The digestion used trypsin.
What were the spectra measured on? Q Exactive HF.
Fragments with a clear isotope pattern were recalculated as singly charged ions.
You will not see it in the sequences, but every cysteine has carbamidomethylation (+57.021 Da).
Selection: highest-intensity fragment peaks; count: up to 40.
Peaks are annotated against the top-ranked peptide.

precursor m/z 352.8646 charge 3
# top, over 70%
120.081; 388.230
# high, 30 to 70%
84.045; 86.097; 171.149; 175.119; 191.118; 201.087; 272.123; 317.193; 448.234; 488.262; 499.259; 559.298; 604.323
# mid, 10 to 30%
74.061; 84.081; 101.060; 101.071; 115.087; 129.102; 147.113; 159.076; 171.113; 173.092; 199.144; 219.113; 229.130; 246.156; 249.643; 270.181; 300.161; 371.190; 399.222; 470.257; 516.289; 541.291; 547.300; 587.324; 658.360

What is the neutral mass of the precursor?
1055.572 Da, found by subtracting 1.00728 from the m/z and multiplying the difference by 3.

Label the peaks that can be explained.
{"388.230": "y4", "317.193": "y3", "171.149": "a2", "84.045": "E-H2O immonium", "499.259": "y5-NH3", "175.119": "y1", "201.087": "internal-AE", "272.123": "internal-AEA", "101.071": "Q immonium", "470.257": "b5", "246.156": "y2", "516.289": "y5", "658.360": "y7", "199.144": "b2", "173.092": "internal-AE-CO", "371.190": "internal-VAEA", "171.113": "internal-VA", "587.324": "y6", "399.222": "b4", "270.181": "b3", "541.291": "b6", "229.130": "y2-NH3", "300.161": "y3-NH3"}

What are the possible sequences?
- VVAEAAQAAAR (confident)

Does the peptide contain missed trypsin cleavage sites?
Zero.